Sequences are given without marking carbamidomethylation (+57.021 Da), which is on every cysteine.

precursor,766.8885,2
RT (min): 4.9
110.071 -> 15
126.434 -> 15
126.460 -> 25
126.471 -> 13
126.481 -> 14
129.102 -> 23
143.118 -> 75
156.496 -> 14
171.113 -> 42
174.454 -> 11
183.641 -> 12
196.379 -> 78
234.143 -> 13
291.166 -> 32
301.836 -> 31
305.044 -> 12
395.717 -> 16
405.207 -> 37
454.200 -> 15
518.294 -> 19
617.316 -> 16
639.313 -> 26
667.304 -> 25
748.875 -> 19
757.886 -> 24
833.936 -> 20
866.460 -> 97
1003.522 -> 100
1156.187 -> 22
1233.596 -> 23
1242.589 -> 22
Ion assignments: imm H = 110.071, y1-H2O = 129.102, a2 = 143.118, b2 = 171.113, y2 = 234.143, y3 = 291.166, y4 = 405.207, y5 = 518.294, y11^2 = 617.316, b6 = 667.304, precursor-H2O^2 = 757.886, y8 = 866.460, y9 = 1003.522, b11 = 1242.589
Peptide matches:
1. AVETEHGYKINGSK (0.99)
Modified residues: none | Calculated monoisotopic mass: 1531.7631 Da | Bonds covered: 8 of 13 | From protein: short-chain 2-methylacyl-CoA dehydrogenase (SMACR_04665, A0A8S8ZVA9) | Location: 190-203

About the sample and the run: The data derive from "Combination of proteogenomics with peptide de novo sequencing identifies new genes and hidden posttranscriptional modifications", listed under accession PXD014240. Derived from Sordaria macrospora. Recorded for this sample: strain: R19027 (wild type); genotype: wild type; genome: PRJNA391581; material: mycelium; time: 7 days; medium: BMM liquid medium; method: trypsin digestion, pH 8. For digestion, trypsin was used.